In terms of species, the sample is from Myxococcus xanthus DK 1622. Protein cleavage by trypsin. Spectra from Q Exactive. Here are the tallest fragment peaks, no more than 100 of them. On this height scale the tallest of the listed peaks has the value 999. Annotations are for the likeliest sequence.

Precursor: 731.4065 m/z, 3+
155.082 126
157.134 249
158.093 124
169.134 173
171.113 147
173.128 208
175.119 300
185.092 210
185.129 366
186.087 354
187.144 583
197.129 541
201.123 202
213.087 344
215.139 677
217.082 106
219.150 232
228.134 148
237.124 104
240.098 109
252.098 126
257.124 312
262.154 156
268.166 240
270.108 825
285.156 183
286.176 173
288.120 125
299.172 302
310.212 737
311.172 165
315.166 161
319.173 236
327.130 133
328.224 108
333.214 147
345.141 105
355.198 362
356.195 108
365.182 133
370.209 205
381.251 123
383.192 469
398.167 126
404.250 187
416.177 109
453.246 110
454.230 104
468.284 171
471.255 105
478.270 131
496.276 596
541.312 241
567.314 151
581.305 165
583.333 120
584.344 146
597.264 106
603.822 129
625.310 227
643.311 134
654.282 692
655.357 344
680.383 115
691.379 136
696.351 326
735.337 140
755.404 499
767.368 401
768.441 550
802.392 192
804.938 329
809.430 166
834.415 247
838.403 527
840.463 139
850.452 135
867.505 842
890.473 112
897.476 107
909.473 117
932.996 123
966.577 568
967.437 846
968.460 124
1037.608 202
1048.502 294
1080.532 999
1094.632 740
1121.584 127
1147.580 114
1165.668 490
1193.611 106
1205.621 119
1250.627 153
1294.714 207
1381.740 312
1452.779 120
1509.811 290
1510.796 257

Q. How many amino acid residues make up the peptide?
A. 23 residues.

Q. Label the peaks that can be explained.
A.
333.214	y3
404.250	y4
541.312	y5
655.357	y6
768.441	y7
867.505	y8
966.577	y9
1037.608	y10
1094.632	y11
1165.668	y12
583.333	y12²⁺
1294.714	y13
1381.740	y14
691.379	y14²⁺
1452.779	y15
1509.811	y16
755.404	y16²⁺
804.938	y17²⁺
840.463	y18²⁺
897.476	y19²⁺
932.996	y20²⁺
215.139	b2
328.224	b3
584.344	b6
262.154	y5-H2O²⁺
319.173	y6-H2O²⁺
197.129	b2-H2O
310.212	b3-H2O
381.251	b4-H2O
496.276	b5-NH3
567.314	b6-NH3
187.144	a2
157.134	LA-CO internal
158.093	AN-CO internal
171.113	AV internal
185.129	LA internal
186.087	AN internal
217.082	SE internal
228.134	LN internal
257.124	ANA internal
268.166	TLA-H2O internal
270.108	ASE-H2O internal
285.156	NAV internal
286.176	TLA internal
288.120	ASE internal
299.172	LAN internal
315.166	VGAS internal
345.141	GASE internal
356.195	ANAV internal
370.209	LANA internal

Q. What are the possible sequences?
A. LTLANAVGASEAGAVVLNHASVK
Conf.: almost certain, 99%

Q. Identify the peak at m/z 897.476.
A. The m/z 897.476 peak is y19²⁺, meaning the last 19 residues (NAVGASEAGAVVLNHASVK), charge 2+.

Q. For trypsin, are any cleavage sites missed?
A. It has none.

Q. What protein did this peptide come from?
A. Glycerol-3-phosphate dehydrogenase (glpD, Q1CVY1), residues 188 to 210.